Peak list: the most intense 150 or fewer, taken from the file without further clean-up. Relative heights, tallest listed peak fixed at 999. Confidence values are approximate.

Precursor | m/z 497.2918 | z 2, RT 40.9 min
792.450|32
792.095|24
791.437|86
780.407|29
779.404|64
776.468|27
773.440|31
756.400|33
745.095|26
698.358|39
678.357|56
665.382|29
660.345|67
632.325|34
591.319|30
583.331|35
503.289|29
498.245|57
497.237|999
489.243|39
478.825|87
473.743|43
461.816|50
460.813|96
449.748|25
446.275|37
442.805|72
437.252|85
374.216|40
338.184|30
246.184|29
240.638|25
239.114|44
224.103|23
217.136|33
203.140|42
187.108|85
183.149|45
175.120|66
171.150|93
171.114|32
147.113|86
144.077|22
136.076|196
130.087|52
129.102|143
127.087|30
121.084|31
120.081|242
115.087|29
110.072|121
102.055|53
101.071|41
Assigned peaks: y2 +IA 203.140; b2 +HT 239.114; b3 +V 338.184; b4 +V 437.252; b6 +PG 591.319; b7 +S 678.357; b8 +L 791.437; b7-H2O 660.345; b8-H2O 773.440; imm. H 110.072
Leading candidate: HTVVPGSLIA, 99%
Modifications: none
Calculated monoisotopic mass: 992.5655 Da
Error: +3.6 ppm
Share of listed intensity explained: 15%
Bonds covered: 6 of 9
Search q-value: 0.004
Protein: MICOS complex subunit MIC27 (MIC27, P50945)
Position in protein: 100-109
Protein's organism: Saccharomyces cerevisiae
Observed mass: 992.569 Da
Order not shown by the fragments: H1-T2, P5-G6, I9-A10

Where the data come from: Taxonomy: Saccharomyces cerevisiae. Conditions of this sample: material: mitochondria; genotype: wild type; method: Orbitrap Exploris 480, DDA positive mode. Peptides were produced with trypsin as the protease. The peptide ions were fragmented by HCD.